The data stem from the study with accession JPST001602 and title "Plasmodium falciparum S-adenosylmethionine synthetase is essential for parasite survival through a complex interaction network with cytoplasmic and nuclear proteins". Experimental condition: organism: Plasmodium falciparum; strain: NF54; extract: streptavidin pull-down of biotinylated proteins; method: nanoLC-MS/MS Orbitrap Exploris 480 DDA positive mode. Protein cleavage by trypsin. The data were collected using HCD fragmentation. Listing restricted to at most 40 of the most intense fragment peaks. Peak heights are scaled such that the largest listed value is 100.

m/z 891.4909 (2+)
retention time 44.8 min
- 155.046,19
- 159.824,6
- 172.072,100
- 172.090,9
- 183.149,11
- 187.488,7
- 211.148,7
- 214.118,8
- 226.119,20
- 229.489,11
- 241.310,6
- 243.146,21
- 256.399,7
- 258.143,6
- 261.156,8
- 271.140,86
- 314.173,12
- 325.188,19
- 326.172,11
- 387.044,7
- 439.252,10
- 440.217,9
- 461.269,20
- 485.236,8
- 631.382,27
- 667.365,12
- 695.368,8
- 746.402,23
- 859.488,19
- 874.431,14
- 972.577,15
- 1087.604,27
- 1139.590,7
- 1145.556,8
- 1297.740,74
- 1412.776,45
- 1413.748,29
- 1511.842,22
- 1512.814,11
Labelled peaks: 261.156 is y2 | 461.269 is y4 | 631.382 is y6 | 746.402 is y7 | 859.488 is y8 | 972.577 is y9 | 1087.604 is y10 | 1297.740 is y12 | 1412.776 is y13 | 1511.842 is y14 | 172.072 is b2 | 271.140 is b3 | 485.236 is b5 | 695.368 is b7 | 155.046 is b2-17 | 243.146 is a3 | 214.118 is NV internal | 258.143 is GIS internal | 314.173 is VVD internal | 326.172 is DPL internal | 439.252 is PLDI internal | 667.365 is PLDIID internal
Putative peptide: GNVVDPLDIIDGISLNK (prob. 0.99)
Mods: none
Elemental formula: C78H132N20O27
Intensity explained: 75%
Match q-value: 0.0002